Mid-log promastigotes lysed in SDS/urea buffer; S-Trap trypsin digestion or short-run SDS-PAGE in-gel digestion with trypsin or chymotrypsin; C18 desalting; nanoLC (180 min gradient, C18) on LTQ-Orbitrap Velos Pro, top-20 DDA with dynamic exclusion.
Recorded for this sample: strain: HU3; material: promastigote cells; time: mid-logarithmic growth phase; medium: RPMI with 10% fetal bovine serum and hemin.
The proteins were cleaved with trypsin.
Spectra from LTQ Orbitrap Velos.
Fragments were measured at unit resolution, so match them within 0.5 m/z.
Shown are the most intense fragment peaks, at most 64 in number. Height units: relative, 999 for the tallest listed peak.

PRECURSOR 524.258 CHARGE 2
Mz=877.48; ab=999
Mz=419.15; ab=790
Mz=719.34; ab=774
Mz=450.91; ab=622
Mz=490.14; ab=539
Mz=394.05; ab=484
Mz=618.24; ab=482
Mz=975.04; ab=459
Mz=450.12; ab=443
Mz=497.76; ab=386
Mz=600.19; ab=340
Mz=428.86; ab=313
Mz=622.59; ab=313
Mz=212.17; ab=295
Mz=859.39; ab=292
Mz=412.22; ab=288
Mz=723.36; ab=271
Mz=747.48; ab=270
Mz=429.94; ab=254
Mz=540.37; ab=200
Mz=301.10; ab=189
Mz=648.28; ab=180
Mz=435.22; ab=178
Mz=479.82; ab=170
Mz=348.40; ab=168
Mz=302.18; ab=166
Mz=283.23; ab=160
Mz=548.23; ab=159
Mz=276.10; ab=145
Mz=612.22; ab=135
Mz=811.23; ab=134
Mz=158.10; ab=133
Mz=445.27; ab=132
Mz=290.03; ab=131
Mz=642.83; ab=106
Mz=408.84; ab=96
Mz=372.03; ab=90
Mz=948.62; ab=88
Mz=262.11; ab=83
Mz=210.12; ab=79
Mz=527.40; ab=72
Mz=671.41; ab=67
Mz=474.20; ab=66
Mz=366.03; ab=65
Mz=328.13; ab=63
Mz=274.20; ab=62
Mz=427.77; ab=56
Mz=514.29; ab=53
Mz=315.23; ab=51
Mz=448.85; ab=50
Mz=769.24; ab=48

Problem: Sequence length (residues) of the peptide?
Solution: Residues: 10.

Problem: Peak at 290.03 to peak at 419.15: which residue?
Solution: The gap is 129.12, which matches glutamate (E), residue mass 129.04.

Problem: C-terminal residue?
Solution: Arginine (R)

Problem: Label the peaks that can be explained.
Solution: 158.10 y1-NH3 | 210.12 b3-H2O | 290.03 y2 | 412.22 b5-H2O | 419.15 y3 | 490.14 y4 | 612.22 b7-NH3 | 618.24 y5 | 719.34 y6 | 859.39 y8-H2O | 877.48 y8

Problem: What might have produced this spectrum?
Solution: VAGTTQAEDR, near certain

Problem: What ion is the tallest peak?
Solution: At m/z 877.48 the ion is y8, which denotes the last 8 residues (GTTQAEDR), charge 1+.

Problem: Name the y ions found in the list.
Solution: y2, y3, y4, y5, y6 and y8.

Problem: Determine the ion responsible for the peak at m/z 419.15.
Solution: m/z 419.15 is assigned as y3, that is, the last 3 residues (EDR), charge 1+.